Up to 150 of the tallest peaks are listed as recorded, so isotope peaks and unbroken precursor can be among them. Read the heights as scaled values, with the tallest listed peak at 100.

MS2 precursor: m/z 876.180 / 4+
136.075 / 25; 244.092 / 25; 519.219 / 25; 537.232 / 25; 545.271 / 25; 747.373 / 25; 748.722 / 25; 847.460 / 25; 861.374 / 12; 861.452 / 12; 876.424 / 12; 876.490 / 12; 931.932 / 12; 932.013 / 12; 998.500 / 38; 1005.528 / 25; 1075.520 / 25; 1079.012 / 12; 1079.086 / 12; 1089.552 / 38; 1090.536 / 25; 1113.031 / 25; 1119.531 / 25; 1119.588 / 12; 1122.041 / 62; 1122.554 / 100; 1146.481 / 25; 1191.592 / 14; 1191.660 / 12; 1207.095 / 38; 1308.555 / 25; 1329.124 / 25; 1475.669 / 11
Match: HSGPSAPIVQDVAPENLSTNQFDVFDFAEGGKK - 0.60
Measured neutral mass: 3500.691 Da
Assignments: y(9) (998.50), y(20)(2+) (1122.04), y(22)(2+) (1207.10), b(6) (537.23), b(8) (747.37), b(11) (1089.55), b(11)(2+) (545.27), y(20)-H2O(2+) (1113.03), int. EGG (244.09)

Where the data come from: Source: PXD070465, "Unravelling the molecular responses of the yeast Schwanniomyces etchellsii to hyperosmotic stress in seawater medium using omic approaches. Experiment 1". Conditions of this sample: organism: Schwanniomyces etchellsii; strain: CECT 11406; material: yeast cells. For digestion, trypsin was used. For these measurements the instrument was TripleTOF 6600+.